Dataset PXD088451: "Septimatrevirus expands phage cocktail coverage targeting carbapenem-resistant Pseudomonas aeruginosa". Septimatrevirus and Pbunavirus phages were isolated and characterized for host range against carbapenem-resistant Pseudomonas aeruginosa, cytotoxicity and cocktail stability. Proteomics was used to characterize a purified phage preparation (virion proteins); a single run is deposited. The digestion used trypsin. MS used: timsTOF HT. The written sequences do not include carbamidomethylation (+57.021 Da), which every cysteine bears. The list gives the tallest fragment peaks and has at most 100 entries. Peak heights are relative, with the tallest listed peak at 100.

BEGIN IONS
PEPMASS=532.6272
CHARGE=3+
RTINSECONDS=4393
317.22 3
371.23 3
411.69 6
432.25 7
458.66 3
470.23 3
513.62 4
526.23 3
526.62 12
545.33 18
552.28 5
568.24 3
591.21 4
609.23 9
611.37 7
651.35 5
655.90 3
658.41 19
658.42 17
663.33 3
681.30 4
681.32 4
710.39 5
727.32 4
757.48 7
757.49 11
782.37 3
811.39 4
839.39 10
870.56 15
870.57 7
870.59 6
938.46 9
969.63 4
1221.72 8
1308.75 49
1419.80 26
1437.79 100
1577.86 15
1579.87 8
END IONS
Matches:
#1 GTESDHVLVLIDGIK 0.99
PTMs: none
Error: +2.0 ppm
Share of listed intensity explained: 74%
Bond coverage: 11 of 14
Precursor neutral mass: 1594.860 Da
Order not shown by the fragments: D5-H6, G13-K15
Explained peaks:
- y3, 317.22
- y4, 432.25
- y14^3, 513.62
- parent-18^3, 526.62
- y5, 545.33
- b6-18, 609.23
- y11^2, 611.37
- y6, 658.41
- y13-18^2, 710.39
- y7, 757.49
- a8, 811.39
- b8, 839.39
- y8, 870.56
- b9, 938.46
- y9, 969.63
- y11, 1221.72
- y12, 1308.75
- y13-18, 1419.80
- y13, 1437.79